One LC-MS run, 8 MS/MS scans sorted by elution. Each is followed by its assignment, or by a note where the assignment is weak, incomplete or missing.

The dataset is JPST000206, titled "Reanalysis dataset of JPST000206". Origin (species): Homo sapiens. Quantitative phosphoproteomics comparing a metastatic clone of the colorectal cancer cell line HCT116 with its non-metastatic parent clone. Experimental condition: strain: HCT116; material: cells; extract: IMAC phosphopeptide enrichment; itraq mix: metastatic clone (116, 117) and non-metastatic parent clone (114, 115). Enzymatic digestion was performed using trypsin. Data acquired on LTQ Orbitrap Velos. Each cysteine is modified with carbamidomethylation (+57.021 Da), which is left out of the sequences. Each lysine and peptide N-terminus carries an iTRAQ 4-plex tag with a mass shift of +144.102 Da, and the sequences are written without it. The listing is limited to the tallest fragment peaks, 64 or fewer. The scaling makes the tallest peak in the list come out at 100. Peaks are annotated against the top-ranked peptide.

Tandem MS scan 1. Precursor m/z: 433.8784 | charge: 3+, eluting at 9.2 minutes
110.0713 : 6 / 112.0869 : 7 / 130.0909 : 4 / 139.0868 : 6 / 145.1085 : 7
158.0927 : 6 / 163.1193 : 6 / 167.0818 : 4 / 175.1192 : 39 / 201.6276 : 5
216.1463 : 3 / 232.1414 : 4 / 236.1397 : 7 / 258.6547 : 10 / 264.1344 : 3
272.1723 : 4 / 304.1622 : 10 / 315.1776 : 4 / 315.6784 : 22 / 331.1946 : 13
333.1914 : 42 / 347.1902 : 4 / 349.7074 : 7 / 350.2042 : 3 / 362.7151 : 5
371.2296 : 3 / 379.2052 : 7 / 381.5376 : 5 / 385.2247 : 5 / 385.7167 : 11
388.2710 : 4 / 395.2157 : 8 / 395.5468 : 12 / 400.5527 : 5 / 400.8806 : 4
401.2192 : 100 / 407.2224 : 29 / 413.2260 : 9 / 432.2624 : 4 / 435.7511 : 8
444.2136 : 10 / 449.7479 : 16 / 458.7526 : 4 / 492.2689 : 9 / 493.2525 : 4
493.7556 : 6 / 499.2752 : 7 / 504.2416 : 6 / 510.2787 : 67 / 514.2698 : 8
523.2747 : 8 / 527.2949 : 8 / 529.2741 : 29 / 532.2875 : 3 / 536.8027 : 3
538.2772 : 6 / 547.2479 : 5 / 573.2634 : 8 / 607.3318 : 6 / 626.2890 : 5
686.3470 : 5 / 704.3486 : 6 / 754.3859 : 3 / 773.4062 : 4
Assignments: -
Best candidate: no confident match
Observed mass: 1298.613 Da

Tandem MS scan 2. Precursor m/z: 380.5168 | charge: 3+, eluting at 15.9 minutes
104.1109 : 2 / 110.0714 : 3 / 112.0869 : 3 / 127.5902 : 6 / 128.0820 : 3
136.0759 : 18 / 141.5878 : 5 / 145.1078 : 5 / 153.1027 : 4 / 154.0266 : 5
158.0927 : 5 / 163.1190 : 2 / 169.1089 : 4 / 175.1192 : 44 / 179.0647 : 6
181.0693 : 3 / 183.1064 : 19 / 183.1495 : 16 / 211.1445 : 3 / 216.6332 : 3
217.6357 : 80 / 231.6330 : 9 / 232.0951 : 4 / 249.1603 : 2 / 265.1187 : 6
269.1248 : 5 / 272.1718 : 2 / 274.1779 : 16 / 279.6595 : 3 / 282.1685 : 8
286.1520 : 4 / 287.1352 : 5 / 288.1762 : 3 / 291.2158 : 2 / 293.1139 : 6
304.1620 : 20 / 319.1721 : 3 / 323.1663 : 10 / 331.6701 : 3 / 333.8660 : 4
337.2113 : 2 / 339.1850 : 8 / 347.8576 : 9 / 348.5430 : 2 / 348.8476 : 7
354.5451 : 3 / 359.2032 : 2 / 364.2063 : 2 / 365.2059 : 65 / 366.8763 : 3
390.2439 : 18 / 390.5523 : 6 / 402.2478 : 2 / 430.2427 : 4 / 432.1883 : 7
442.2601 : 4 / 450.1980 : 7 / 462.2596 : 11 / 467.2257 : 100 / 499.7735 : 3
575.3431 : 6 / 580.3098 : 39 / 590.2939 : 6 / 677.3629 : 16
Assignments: 110.0714 is imm(H); 112.0869 is imm(R-NH3); 136.0759 is imm(Y); 141.5878 is b1++; 145.1078 is cleaved tag; 158.0927 is y1-NH3; 175.1192 is y1; 183.1064 is b2-H3PO4++; 183.1495 is int. PL-CO; 211.1445 is int. PL; 231.6330 is b3-H3PO4++; 232.0951 is b2++; 265.1187 is int. YE-CO; 282.1685 is b1; 286.1520 is y2-H2O; 287.1352 is y2-NH3; 288.1762 is b4-H3PO4++; 293.1139 is int. YE; 304.1620 is y2; 339.1850 is y5++; 347.8576 is parent-H3PO4+++; 365.2059 is b2-H3PO4; 450.1980 is y3-NH3; 462.2596 is b3-H3PO4; 467.2257 is y3; 575.3431 is b4-H3PO4; 580.3098 is y4; 677.3629 is y5
Best candidate: HT(ph)PLYER
Confidence: 95%
Runners-up: n/a
Chemical formula: C45[13C]3H75N13[15N]O16P
Mass error: -0.7 ppm
Observed mass: 1138.529 Da

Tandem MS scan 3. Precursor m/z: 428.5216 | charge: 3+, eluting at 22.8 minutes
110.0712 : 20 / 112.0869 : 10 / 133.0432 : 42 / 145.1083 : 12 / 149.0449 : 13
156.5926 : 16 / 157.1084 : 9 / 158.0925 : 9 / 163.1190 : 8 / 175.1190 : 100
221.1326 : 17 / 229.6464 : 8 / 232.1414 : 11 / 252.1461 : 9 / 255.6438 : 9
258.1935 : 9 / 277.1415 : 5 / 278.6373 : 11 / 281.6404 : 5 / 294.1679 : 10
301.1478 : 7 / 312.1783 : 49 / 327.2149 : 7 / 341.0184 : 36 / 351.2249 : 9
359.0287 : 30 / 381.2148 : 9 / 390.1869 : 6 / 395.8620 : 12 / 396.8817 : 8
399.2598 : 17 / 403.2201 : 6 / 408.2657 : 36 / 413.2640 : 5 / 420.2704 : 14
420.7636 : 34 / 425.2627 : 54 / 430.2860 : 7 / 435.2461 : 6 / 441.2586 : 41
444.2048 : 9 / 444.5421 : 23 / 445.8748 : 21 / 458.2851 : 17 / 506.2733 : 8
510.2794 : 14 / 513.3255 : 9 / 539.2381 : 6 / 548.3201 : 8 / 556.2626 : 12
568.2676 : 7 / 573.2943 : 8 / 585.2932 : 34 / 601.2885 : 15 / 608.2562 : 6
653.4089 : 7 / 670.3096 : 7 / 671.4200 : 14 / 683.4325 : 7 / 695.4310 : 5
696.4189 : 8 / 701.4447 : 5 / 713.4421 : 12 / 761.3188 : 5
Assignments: 110.0712 is imm(H); 112.0869 is imm(R-NH3); 133.0432 is imm(C(cam)); 145.1083 is cleaved tag; 156.5926 is y2++; 157.1084 is y1-H2O; 158.0925 is y1-NH3; 175.1190 is y1; 258.1935 is b1; 294.1679 is y2-H2O; 312.1783 is y2; 327.2149 is b2-H3PO4; 395.8620 is parent-H3PO4+++; 425.2627 is y3; 441.2586 is b3-H3PO4; 539.2381 is b3; 568.2676 is y4-NH3; 585.2932 is y4; 601.2885 is b4-H3PO4; 761.3188 is b5-H3PO4
Best candidate: IS(ph)NCCIHR
Confidence: 95%
Runners-up: n/a
Chemical formula: C45[13C]3H83N17[15N]O17PS2
Mass error: -0.3 ppm
Observed mass: 1282.543 Da

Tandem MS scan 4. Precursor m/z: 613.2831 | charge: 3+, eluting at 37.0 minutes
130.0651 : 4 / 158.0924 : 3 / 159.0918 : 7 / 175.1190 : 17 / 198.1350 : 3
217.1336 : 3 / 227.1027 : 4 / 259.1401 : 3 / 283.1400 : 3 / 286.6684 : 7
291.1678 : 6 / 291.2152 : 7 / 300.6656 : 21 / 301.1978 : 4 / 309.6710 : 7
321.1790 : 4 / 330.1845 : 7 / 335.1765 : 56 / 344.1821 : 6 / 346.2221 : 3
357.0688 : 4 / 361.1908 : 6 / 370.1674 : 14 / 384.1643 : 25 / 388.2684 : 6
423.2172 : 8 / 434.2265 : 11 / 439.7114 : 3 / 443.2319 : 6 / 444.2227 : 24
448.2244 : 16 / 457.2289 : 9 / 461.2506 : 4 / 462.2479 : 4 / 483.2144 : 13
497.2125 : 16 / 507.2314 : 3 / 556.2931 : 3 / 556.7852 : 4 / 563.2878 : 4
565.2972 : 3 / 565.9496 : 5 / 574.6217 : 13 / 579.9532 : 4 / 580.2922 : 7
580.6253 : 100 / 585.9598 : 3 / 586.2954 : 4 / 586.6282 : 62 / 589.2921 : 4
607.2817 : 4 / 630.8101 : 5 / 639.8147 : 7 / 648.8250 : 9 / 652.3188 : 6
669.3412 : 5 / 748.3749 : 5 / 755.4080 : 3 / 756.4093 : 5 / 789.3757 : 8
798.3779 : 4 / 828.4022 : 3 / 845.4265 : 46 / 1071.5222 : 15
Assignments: 158.0924 is y1-NH3; 159.0918 is imm(W); 175.1190 is y1; 300.6656 is y5-H3PO4++; 330.1845 is b2; 434.2265 is b6++; 580.6253 is parent-H3PO4+++; 607.2817 is parent-H2O+++; 748.3749 is b5-H2O
Best candidate: NALWHTGDTES(ph)QVR
Confidence: 35%
Runners-up: NALWHTGDT(ph)ESQVR (confidence 15%); SPTSPRWDPT(ph)GEQR (confidence 5%); NALWHT(ph)GDTESQVR (confidence 5%); something unlisted (confidence 40%)
Observed mass: 1836.827 Da

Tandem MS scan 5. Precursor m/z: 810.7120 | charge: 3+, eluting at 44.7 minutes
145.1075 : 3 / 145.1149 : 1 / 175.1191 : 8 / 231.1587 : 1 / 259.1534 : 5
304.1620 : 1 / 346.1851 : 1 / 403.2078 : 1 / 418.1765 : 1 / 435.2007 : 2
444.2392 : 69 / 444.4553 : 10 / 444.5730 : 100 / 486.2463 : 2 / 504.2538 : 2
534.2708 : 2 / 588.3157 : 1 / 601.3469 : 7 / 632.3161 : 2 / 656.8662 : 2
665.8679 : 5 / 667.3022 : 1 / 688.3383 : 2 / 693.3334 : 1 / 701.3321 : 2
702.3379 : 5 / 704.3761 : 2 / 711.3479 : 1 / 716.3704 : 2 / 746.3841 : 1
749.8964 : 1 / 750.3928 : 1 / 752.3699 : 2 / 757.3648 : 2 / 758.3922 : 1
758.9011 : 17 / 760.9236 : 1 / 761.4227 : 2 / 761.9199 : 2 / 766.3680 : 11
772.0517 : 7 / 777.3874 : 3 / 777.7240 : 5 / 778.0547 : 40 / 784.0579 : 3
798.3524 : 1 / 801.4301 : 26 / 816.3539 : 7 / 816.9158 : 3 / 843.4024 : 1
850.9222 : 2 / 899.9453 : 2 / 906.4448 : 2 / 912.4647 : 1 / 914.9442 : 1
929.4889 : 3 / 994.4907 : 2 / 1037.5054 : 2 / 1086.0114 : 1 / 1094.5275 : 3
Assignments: 145.1075 is cleaved tag; 175.1191 is y1; 231.1587 is a1; 259.1534 is b1; 304.1620 is y2; 346.1851 is b2; 403.2078 is b3; 418.1765 is y3-NH3; 435.2007 is y3; 486.2463 is b4-H2O; 504.2538 is b4; 534.2708 is y4; 588.3157 is int. GEEK; 601.3469 is y9++; 632.3161 is b5; 656.8662 is y10-H2O++; 665.8679 is y10++; 701.3321 is b6-H3PO4; 702.3379 is b11-H3PO4++; 704.3761 is y6; 749.8964 is y12-H2O++; 750.3928 is y12-NH3++; 758.9011 is y12++; 766.3680 is b12-H3PO4++; 778.0547 is parent-H3PO4+++; 801.4301 is y7; 816.3539 is b7-H3PO4; 843.4024 is b14-H3PO4++; 850.9222 is y14-H3PO4++; 912.4647 is y8-NH3; 929.4889 is y8; 1037.5054 is y18-H3PO4++
Best candidate: NSGTQS(ph)DGEEKQPGLVMER
Confidence: 98%
Runners-up: n/a
Chemical formula: C90[13C]6H161N28[15N]2O39PS
Mass error: +0.2 ppm
Observed mass: 2429.114 Da

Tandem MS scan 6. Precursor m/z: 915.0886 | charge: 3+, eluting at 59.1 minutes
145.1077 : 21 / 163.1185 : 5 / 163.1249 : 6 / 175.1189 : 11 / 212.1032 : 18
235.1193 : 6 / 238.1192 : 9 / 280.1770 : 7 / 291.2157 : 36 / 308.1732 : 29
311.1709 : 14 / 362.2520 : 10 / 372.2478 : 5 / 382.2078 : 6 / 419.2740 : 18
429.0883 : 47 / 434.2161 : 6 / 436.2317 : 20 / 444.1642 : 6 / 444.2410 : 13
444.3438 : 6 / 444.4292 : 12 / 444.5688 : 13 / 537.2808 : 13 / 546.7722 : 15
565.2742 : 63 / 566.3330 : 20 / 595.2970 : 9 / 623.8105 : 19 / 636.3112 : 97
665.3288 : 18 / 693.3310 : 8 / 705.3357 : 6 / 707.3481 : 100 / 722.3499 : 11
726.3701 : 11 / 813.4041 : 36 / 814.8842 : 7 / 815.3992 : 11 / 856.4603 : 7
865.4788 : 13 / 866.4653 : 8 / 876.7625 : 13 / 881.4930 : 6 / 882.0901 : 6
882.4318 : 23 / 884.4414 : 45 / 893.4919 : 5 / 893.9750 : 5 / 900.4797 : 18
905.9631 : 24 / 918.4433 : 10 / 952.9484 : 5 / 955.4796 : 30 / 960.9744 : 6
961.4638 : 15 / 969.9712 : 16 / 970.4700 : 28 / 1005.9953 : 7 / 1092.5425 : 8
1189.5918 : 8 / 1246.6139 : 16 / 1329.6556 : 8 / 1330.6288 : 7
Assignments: 145.1077 is cleaved tag; 212.1032 is int. PN; 235.1193 is int. PH; 280.1770 is a1; 291.2157 is y1; 308.1732 is b1; 311.1709 is int. PNV; 362.2520 is y2; 382.2078 is int. APNV; 419.2740 is y3; 434.2161 is y7-NH3++; 436.2317 is b2; 537.2808 is a3; 546.7722 is y9++; 565.2742 is b3; 595.2970 is y10++; 623.8105 is y11++; 636.3112 is b4; 665.3288 is y12-H3PO4++; 707.3481 is b5; 722.3499 is y13-H3PO4++; 726.3701 is y5; 813.4041 is y6; 814.8842 is y15-H3PO4++; 815.3992 is y15-H3PO4++ 13C; 882.4318 is parent-H3PO4+++; 884.4414 is y7; 918.4433 is b7; 955.4796 is y8; 969.9712 is y18-H3PO4++; 970.4700 is y18-H3PO4++ 13C; 1092.5425 is y9; 1189.5918 is y10; 1246.6139 is y11; 1329.6556 is y12-H3PO4
Best candidate: YQEAAPNVANNT(ph)GPHAASCFGAK
Confidence: 99%
Runners-up: n/a
Chemical formula: C109[13C]6H176N33[15N]2O39PS
Mass error: -0.9 ppm
Observed mass: 2742.244 Da

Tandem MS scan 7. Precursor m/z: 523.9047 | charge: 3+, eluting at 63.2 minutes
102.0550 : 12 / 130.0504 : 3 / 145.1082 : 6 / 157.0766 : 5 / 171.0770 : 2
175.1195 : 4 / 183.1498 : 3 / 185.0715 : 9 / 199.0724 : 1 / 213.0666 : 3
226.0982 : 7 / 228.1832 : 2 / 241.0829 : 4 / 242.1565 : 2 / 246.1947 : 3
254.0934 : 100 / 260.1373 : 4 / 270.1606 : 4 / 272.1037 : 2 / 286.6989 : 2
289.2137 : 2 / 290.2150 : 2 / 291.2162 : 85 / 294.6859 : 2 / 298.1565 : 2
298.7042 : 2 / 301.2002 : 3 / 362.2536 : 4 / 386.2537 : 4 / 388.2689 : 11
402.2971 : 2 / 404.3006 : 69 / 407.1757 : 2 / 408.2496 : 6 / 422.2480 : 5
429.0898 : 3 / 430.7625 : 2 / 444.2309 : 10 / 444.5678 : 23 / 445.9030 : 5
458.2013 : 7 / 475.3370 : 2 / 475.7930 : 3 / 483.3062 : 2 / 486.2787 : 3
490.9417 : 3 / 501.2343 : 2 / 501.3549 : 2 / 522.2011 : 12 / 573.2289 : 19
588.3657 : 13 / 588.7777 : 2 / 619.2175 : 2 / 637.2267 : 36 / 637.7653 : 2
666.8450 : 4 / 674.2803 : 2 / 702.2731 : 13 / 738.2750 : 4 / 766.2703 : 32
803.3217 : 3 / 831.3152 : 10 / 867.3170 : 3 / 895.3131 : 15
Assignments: -
Best candidate: unassigned
Observed mass: 1568.692 Da

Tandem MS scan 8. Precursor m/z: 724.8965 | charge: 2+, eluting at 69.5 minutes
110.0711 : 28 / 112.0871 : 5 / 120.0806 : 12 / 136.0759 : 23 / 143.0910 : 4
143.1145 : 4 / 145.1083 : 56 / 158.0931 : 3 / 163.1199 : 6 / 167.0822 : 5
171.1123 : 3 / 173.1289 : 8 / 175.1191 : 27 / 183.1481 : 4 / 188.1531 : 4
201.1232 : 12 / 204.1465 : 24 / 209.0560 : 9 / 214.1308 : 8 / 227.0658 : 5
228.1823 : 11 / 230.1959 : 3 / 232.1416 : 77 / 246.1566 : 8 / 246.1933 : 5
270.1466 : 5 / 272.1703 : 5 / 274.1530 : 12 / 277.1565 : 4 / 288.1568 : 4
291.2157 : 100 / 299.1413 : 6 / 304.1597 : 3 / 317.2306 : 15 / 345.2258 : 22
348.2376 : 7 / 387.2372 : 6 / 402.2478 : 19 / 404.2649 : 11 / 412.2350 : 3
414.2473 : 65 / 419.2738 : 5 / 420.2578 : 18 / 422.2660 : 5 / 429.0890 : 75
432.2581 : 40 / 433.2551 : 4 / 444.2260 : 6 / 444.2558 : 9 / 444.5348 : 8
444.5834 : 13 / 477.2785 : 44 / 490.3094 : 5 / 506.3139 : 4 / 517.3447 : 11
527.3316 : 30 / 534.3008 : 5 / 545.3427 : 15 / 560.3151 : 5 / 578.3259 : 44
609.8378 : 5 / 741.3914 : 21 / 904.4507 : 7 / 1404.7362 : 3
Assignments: 136.0759 is imm(Y); 145.1083 is cleaved tag; 173.1289 is int. IS-CO; 201.1232 is int. IS; 204.1465 is a1; 232.1416 is b1; 277.1565 is int. LY; 291.2157 is y1; 317.2306 is a2; 345.2258 is b2; 402.2478 is y2-H2O; 404.2649 is a3; 414.2473 is b3-H2O; 420.2578 is y2; 432.2581 is b3; 433.2551 is b3 13C; 477.2785 is y3; 517.3447 is a4; 527.3316 is b4-H2O; 545.3427 is b4; 560.3151 is y4-H2O; 578.3259 is y4; 741.3914 is y5; 904.4507 is y6
Best candidate: SISLYYTGEK
Confidence: 99%
Runners-up: n/a
Chemical formula: C61[13C]6H105N13[15N]2O20
Mass error: -1.2 ppm
Observed mass: 1447.778 Da